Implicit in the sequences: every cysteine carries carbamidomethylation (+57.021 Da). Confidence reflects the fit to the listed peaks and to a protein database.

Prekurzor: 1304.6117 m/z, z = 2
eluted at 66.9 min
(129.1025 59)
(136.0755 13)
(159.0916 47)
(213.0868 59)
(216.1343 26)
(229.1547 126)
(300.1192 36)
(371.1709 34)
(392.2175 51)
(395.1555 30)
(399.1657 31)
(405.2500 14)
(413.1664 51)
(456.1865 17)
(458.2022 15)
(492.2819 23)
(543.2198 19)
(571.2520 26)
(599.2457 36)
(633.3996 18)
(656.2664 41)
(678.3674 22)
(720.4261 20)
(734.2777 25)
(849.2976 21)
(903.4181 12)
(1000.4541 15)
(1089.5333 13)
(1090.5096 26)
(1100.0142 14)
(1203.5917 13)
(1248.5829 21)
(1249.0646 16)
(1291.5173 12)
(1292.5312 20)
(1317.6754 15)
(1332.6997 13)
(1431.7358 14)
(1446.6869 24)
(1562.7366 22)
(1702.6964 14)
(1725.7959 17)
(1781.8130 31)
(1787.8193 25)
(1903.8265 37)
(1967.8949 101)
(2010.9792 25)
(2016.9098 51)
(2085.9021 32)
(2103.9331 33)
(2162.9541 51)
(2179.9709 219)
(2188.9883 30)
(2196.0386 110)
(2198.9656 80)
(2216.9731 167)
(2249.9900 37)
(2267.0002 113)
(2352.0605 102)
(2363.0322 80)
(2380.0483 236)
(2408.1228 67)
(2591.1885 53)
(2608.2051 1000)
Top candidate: [Acetyl]-ASPDWGYDDKNGPEQWSKLYPI
Certainty: 90%
Next best: none found
Elemental formula: C120H166N28O38; Calculated monoisotopic mass: 2607.1918 Da; Precursor mass error: +6.5 ppm; Share of listed intensity explained: 68%; Bonds covered: 11 of 21; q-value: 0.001; Taxon: Homo sapiens; Precursor neutral mass: 2607.209 Da; Order taken from the database: A1-S2, P3-D4, Y7-K10, G12-Q15, K18-L19, P21-I22
Assigned peaks: 229.1547 y2, 392.2175 y3, 633.3996 y5, 720.4261 y6, 1317.6754 y11, 1431.7358 y12, 2196.0386 y18, 2408.1228 y20, 413.1664 b4, 599.2457 b5, 656.2664 b6, 1291.5173 b11, 1702.6964 b15, 2216.9731 b19, 2380.0483 b20, 395.1555 b4-H2O, 2085.9021 b18-H2O, 2198.9656 b19-H2O, 2363.0322 b20-NH3, 571.2520 a5, 2188.9883 a19, 2352.0605 a20, 2608.2051 p, 300.1192 SPD internal, 399.1657 PDW internal, 405.2500 KLY internal, 456.1865 PDWG internal, 492.2819 SKLY internal, 734.2777 PDWGYD internal, 136.0755 Y immonium, 159.0916 W immonium, 1292.5312 b11 isotope

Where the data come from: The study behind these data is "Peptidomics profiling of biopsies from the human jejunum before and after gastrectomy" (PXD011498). Source species: Homo sapiens. The study asks whether the peptide hormone content of the human jejunum changes after total gastrectomy, which could explain the raised plasma GLP-1 and PYY seen after surgery. Jejunal biopsies taken at surgery were compared with endoscopic biopsies from the same site after surgery, using intact-peptide LC-MS/MS. There was no protease digestion in this experiment. Mass spectrometer used: Q Exactive.